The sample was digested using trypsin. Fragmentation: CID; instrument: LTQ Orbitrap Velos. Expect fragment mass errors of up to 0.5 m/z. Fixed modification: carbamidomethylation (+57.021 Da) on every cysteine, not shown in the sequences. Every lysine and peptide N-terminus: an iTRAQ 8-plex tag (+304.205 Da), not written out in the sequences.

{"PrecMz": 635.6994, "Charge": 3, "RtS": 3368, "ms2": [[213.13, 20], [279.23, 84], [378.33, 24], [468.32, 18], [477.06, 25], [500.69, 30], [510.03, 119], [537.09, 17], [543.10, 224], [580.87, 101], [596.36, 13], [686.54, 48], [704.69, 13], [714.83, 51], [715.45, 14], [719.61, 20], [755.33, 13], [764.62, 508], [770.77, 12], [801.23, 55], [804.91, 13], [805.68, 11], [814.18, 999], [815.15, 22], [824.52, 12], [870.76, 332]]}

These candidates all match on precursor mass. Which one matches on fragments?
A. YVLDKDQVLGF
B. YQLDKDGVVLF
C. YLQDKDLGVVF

Answer: B
The matched b and y ions number 3 for A, 12 for B and 6 for C.

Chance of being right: 99%
Fragment assignments: 279.23 is y2; 378.33 is y3; 468.32 is b1; 596.36 is b2; 686.54 is b6^2; 714.83 is b7^2; 719.61 is y10^2; 764.62 is b8^2; 814.18 is b9^2; 824.52 is b4; 870.76 is b10^2